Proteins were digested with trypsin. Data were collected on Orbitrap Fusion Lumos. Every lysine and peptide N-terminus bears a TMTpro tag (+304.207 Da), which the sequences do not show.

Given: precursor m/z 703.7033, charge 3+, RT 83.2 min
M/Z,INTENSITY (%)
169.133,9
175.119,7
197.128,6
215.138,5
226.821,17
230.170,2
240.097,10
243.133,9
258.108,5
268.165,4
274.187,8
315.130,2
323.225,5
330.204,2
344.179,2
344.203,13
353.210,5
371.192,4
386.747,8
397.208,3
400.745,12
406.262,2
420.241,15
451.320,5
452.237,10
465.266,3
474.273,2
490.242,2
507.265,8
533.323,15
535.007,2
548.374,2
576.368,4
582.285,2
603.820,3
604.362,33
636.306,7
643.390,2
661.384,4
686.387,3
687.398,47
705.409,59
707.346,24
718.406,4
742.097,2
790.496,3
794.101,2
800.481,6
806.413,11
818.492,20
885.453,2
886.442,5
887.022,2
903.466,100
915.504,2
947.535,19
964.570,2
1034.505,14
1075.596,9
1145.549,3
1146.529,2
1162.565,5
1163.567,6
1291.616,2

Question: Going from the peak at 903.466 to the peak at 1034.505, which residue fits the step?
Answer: gap=131.039; residue=methionine (M); residue mass=131.040

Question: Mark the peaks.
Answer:
y1 +R: 175.119
y4 +NAF: 507.265
y5 +E: 636.306
y6 +A: 707.346
y7 +V: 806.413
y8 +P: 903.466
y8^2: 452.237
y9 +M: 1034.505
y10 +Q: 1162.565
y11 +E: 1291.616
b1 +D: 420.241
b2 +L: 533.323
b3 +A: 604.362
b4 +T: 705.409
b5 +L: 818.492
b6 +E: 947.535
b7 +Q: 1075.596
y4-NH3: 490.242
y8-H2O: 885.453
y8-NH3: 886.442
y10-NH3: 1145.549
b4-H2O: 687.398
b5-H2O: 800.481
a3: 576.368
a5: 790.496
int. PV-CO: 169.133
int. PV: 197.128
int. TL: 215.138
int. EQ-H2O: 240.097
int. LE: 243.133
int. EQ: 258.108
int. PVA: 268.165
int. AEN: 315.130
int. TLE: 344.179
int. LEQ: 371.192
int. PVAE: 397.208
int. PVAENA: 582.285
y10 isotope: 1163.567

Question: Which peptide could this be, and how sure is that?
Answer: DLATLEQMPVAENAFR
Assignment confidence: firm

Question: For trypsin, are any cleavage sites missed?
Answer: None were missed.

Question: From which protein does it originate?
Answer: Putative helicase/SNF2 family domain protein (Bd1666, Q6MMG5), residues 19 to 34.